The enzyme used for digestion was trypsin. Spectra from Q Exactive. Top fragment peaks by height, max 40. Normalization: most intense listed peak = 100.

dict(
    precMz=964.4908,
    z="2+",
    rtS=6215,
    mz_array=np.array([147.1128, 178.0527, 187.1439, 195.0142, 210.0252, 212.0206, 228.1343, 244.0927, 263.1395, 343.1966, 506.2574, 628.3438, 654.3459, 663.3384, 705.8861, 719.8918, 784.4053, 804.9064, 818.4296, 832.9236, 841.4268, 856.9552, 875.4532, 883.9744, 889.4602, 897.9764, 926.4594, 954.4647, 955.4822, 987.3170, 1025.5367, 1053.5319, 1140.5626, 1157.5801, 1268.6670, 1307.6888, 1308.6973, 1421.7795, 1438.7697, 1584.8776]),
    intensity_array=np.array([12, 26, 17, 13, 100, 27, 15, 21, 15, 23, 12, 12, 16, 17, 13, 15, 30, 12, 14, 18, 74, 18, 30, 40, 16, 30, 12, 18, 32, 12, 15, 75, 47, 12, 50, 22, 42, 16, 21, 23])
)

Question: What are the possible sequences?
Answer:
1. ISGVDRYYVSKGLENID: 99%

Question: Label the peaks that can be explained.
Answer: internal-NI 228.1343, internal-EN 244.0927, internal-YV 263.1395, b6 628.3438, b12-H2O++ 654.3459, b12++ 663.3384, b13++ 719.8918, b14++ 784.4053, b15-NH3++ 832.9236, b15++ 841.4268, y8 875.4532, b16-NH3++ 889.4602, b16++ 897.9764, b8 954.4647, prec-H2O++ 955.4822, a9 1025.5367, b9 1053.5319, b10 1140.5626, b11 1268.6670, b12-H2O 1307.6888, b13 1438.7697

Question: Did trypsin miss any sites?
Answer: Yes, 2: after R6 and K11.

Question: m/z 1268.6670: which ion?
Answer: mz=1268.6670; ion=b11; description=the first 11 residues (ISGVDRYYVSK), charge 1+